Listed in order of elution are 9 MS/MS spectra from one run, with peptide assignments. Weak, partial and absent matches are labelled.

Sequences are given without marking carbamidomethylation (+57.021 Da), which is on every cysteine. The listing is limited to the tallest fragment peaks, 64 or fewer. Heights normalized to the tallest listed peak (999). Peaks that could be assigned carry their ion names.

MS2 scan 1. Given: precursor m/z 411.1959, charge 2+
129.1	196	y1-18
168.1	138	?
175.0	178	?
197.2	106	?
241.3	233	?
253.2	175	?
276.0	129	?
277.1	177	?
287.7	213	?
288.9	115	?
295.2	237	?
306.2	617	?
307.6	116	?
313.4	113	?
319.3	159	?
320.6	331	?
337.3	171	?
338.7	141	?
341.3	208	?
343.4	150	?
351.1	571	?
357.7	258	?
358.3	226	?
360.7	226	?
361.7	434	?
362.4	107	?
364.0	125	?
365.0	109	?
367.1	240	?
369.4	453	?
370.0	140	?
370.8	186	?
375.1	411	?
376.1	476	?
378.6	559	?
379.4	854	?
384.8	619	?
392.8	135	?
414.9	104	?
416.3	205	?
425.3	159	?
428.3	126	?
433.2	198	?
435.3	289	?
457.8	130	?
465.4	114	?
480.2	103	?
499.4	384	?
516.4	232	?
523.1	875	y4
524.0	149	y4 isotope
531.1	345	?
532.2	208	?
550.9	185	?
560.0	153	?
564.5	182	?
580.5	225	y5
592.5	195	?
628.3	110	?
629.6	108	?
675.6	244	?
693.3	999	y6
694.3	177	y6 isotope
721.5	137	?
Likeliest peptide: QLGCTDK (favoured); alternatively KMNEGDK (outside chance)
Different peptides fit this precursor.

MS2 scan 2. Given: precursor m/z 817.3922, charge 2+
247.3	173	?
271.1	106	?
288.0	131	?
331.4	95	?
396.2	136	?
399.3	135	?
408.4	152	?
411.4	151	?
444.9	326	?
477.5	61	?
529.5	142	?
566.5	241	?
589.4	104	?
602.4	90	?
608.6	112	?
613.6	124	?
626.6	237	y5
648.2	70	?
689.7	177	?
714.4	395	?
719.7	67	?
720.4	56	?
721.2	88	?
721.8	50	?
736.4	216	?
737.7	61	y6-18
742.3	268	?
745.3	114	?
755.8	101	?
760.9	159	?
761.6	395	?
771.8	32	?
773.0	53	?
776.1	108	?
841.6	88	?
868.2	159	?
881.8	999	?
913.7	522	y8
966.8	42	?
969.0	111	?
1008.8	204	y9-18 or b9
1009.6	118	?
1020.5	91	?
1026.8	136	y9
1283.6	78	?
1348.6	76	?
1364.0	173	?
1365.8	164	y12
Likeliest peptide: MHDSHLSAEEPKPR (probable)
Calculated mass: 1632.7678 Da
Matched intensity: 17%
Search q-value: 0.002
Source protein: Amino acid transporter (SLC1A2, A0A3Q1MR13)

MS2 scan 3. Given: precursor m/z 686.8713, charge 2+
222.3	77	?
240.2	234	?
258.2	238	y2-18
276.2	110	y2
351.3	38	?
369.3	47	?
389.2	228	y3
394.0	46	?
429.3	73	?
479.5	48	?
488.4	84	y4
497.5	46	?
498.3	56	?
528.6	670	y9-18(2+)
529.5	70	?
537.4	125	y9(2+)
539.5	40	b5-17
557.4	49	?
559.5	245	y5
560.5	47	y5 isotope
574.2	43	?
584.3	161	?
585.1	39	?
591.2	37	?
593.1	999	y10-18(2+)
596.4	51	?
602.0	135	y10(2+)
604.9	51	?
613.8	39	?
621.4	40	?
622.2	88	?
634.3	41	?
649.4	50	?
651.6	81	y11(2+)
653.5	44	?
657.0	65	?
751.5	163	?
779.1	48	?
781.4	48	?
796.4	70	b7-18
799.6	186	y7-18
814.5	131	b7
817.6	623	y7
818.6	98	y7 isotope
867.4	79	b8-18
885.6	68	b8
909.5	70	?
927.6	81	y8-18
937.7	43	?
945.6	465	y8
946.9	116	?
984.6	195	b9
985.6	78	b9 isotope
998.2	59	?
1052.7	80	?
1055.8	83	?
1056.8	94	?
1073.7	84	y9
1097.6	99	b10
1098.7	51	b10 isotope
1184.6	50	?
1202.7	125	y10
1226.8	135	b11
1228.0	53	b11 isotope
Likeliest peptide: AVEQKEEAVLEK (secure)
Calculated mass: 1371.7246 Da
Matched intensity: 70%
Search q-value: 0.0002
Source protein: Microtubule associated protein 1A (MAP1A, A0A3Q1M9Z4)

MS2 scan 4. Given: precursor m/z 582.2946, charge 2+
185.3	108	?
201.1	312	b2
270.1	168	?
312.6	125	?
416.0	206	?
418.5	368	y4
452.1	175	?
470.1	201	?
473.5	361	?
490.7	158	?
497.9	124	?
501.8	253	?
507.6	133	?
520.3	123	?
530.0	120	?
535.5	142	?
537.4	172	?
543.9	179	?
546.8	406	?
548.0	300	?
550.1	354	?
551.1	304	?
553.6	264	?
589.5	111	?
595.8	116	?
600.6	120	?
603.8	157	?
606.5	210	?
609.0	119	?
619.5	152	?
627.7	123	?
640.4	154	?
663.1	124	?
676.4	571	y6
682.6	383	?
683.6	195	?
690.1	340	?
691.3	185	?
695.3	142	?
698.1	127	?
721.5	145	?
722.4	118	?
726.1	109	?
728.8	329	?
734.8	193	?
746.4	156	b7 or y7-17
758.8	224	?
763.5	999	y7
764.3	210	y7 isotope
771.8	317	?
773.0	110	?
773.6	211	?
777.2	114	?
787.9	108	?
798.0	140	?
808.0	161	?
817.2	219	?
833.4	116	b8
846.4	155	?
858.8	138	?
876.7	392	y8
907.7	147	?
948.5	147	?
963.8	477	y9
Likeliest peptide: SLSLSEESPSK (secure)
Calculated mass: 1162.5717 Da
Matched intensity: 26%
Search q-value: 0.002
Source protein: Microtubule associated protein 1A (MAP1A, A0A3Q1M9Z4)

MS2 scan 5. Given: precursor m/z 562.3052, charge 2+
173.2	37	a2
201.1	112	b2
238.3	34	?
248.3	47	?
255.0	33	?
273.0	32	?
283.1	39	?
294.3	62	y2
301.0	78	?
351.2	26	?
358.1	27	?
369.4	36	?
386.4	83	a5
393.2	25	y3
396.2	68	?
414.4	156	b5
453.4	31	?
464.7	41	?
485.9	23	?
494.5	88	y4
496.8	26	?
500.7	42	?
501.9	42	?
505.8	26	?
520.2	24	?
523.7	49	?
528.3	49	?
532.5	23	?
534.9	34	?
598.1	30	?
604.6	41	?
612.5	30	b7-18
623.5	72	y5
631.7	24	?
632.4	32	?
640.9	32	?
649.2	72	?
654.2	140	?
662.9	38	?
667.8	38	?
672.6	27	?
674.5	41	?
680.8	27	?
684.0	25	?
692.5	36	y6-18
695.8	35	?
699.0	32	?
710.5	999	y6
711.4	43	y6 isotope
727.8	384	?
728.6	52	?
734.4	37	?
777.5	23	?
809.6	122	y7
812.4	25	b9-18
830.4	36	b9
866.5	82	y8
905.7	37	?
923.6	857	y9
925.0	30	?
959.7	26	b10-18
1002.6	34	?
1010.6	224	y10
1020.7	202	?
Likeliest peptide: LSGGVSETVFK (secure)
Calculated mass: 1122.5921 Da
Matched intensity: 58%
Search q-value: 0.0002
Source protein: Receptor-type tyrosine-protein phosphatase zeta (PTPRZ1, F1MGK5)

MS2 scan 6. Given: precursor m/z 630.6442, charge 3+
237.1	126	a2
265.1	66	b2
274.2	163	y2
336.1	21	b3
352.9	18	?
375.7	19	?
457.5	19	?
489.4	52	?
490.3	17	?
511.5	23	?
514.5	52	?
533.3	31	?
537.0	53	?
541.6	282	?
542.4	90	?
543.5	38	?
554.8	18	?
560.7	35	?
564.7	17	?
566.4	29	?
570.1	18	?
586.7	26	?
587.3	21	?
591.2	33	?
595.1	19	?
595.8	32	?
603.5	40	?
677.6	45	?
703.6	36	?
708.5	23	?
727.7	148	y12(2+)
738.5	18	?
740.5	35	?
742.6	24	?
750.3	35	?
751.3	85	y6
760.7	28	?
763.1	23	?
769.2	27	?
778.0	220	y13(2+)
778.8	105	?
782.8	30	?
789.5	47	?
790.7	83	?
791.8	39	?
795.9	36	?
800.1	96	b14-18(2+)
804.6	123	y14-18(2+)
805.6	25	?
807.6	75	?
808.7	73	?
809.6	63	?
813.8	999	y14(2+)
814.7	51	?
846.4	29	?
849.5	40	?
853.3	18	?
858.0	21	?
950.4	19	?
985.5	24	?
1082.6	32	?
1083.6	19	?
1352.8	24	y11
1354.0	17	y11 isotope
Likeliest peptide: TYATTEPFIDAKYDVR (probable)
Calculated mass: 1888.9207 Da
Matched intensity: 50%
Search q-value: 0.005
Source protein: Synapsin-1 (SYN1, P17599)

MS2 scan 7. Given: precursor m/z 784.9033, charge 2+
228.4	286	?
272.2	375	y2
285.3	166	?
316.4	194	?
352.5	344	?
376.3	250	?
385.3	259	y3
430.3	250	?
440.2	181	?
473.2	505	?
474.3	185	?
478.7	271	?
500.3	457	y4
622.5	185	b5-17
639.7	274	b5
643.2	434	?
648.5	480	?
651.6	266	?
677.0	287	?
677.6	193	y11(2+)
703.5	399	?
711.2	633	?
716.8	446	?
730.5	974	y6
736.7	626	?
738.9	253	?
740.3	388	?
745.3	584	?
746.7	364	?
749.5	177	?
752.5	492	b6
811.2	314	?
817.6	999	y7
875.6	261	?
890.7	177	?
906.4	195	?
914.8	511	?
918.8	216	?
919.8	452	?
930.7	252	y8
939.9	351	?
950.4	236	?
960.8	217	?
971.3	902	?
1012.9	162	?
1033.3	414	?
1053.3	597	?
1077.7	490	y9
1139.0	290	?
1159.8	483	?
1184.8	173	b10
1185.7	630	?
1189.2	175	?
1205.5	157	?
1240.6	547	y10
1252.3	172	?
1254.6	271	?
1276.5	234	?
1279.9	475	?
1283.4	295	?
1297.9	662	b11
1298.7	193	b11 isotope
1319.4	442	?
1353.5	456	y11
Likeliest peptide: SQIYFLSTEDLPR (secure)
Calculated mass: 1567.7882 Da
Matched intensity: 30%
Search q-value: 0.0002
Source protein: A-type potassium channel modulatory protein DPP6 (DPP6, P42659)

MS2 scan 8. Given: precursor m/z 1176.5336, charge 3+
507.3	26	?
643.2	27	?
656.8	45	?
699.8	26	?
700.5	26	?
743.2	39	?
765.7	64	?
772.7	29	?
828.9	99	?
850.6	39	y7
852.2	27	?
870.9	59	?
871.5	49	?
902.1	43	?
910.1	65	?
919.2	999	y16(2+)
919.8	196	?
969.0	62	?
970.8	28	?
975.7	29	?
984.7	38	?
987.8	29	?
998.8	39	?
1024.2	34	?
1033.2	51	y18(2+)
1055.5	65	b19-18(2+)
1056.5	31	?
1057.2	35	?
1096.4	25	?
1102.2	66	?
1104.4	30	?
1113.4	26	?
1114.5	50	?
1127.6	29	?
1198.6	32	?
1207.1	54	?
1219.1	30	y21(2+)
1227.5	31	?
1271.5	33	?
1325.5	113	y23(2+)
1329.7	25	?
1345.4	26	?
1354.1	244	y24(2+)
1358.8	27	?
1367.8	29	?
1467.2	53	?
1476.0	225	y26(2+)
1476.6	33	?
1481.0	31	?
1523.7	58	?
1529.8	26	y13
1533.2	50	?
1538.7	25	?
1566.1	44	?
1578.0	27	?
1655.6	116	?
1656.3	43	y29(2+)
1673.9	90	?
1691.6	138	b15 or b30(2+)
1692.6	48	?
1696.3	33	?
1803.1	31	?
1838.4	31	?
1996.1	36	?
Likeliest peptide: ESTFLDEGPDDEQEVPPLEHTPQSPWASDFK (probable)
Calculated mass: 3526.5689 Da
Matched intensity: 46%
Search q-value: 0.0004
Source protein: Microtubule associated protein 1A (MAP1A, A0A3Q1M9Z4)

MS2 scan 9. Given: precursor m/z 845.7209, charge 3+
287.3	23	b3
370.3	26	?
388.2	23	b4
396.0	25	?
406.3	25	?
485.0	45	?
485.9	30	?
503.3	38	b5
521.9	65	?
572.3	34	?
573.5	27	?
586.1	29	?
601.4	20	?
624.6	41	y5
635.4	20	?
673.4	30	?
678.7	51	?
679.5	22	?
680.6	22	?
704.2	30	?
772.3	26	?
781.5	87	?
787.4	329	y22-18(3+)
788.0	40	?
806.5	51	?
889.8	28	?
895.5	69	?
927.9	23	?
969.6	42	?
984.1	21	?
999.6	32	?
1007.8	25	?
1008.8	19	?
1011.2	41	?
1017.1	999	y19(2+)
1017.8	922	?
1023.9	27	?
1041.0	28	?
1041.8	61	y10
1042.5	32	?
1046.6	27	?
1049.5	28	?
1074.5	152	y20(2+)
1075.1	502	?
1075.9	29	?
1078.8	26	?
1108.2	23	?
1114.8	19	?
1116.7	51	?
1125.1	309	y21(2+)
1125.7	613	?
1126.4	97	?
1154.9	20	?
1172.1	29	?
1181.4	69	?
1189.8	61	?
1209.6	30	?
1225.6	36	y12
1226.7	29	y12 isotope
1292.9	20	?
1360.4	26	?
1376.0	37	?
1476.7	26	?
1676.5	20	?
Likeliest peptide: TGQTDPFLGMMMALGGGMDFDSKK (probable)
Calculated mass: 2534.1314 Da
Matched intensity: 35%
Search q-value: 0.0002
Source protein: NAD-dependent protein deacetylase sirtuin-2 (SIRT2, F6QK60)

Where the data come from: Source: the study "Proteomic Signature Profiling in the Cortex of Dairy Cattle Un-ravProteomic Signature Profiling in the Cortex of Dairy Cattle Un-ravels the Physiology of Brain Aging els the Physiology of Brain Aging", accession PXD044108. The sample derives from Bos taurus. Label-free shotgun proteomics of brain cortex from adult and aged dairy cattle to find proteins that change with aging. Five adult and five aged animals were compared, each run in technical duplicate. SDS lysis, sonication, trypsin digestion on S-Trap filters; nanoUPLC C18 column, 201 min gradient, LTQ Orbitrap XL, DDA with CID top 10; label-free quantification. Sample conditions: material: brain cortex; health: healthy; treatment: adult (7-12 years). Protease: trypsin. The peptide ions were fragmented by CID. Fragment masses are of low resolution, good to about 0.5 m/z.